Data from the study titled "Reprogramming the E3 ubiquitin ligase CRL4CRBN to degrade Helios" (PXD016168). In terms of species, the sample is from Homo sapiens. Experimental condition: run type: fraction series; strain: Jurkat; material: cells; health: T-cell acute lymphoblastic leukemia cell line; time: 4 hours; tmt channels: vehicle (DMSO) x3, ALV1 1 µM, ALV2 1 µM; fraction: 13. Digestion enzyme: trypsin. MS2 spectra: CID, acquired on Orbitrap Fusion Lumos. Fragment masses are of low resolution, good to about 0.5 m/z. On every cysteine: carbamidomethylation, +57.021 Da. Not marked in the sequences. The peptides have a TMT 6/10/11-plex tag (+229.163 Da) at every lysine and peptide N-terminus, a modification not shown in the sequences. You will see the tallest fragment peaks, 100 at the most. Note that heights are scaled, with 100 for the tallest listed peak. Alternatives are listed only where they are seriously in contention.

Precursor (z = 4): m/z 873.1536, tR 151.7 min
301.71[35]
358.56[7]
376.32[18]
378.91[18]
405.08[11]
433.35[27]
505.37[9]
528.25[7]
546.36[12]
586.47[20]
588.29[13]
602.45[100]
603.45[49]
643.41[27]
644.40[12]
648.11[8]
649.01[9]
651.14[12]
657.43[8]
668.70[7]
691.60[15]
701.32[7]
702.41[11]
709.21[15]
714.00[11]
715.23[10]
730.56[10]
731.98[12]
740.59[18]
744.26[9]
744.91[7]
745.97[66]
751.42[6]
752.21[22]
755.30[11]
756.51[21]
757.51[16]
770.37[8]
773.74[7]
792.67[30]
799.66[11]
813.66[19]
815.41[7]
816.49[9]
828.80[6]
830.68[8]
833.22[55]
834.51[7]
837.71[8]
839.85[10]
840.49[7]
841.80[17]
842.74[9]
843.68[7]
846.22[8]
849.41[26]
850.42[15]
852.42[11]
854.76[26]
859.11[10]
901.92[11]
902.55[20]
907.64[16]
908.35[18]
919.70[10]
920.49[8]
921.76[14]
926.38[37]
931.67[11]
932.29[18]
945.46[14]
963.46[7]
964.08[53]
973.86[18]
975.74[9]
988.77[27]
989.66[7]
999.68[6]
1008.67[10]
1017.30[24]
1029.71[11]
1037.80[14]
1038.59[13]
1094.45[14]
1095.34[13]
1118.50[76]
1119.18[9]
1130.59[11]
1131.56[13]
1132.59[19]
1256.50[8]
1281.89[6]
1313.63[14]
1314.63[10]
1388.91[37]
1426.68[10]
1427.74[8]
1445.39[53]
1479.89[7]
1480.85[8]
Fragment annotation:
- y3++, 301.71
- y1, 376.32
- y2, 505.37
- y3, 602.45
- y3 iso1, 603.45
- b12++, 657.43
- y11++, 773.74
- y5, 830.68
- b8-NH3, 852.42
- b16++, 907.64
- b17-H2O++, 964.08
- b18++, 1037.80
- b19++, 1094.45
- b12, 1313.63
- b12 iso1, 1314.63
- b13, 1426.68
- b13 iso1, 1427.74
Best hit: AGPGADNGEEGEIEEEMENPEM(+15.99)VDLPEK
Reliability: 0.85
Also possible: AGPGADNGEEGEIEEEM(+15.99)ENPEMVDLPEK (confidence 0.05)
The peaks do not settle the modification site.
PTMs: oxidation on M22; Elemental formula: C139[13C]8H231N33[15N]2O58S2; Precursor error: +0.0 ppm; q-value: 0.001; Protein match: Metastasis-associated protein MTA1 (MTA1, Q13330); Protein positions: 71-98; Taxon: Homo sapiens; Residues whose order the peaks leave open: A1-E12, P20-V23, D24-L25